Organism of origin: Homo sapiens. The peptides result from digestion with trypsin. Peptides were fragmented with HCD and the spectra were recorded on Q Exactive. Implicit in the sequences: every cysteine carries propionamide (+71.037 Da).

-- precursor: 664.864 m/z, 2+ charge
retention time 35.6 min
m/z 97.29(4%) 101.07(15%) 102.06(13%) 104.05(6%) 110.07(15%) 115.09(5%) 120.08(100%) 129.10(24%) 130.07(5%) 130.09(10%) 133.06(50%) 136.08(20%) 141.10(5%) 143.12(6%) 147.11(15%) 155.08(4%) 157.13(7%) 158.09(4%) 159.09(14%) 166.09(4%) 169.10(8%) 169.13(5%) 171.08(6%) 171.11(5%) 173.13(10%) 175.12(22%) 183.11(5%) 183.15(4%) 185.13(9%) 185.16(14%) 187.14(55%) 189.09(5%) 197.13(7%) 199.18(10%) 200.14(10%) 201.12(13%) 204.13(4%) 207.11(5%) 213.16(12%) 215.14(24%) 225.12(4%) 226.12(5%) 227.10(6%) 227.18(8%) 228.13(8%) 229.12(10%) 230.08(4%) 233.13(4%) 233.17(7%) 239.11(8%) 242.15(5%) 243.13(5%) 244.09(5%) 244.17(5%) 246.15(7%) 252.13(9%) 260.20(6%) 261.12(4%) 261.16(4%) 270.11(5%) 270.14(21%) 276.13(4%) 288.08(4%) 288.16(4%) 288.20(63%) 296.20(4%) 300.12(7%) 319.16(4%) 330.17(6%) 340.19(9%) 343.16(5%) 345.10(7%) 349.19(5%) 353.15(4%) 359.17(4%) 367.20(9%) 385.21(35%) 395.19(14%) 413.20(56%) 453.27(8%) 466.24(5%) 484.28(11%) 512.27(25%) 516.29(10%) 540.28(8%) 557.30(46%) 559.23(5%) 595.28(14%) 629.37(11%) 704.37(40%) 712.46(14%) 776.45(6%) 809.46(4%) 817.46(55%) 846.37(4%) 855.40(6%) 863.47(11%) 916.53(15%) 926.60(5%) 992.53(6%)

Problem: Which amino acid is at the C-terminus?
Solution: R, arginine.

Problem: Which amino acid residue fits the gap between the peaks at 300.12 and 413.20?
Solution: Delta = 113.08; match: leucine or isoleucine (L/I) (residue mass 113.08).

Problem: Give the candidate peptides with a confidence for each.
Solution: [Gln->pyro-Glu]-QSTLVLFPGDLR
Estimated confidence: 0.99
Also possible: none in contention

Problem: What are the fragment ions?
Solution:
imm. F: 120.08
y2: 288.20
b4: 413.20
y7: 817.46
y5: 557.30
y6: 704.37
a4: 385.21
b5: 512.27
y1: 175.12
imm. Q: 101.07
y8: 916.53
b4-H2O: 395.19
a5: 484.28
y5-NH3: 540.28
b3: 300.12
a2: 171.08
internal-PGD: 270.11
y1-NH3: 158.09
Likely also present: THNLEPYFESFINNLR, charge 3, m/z 665.33; its peaks: b2 239.11, b4 466.24, y4 516.29, b5 595.28, y5 629.37, b7 855.40, y7 863.47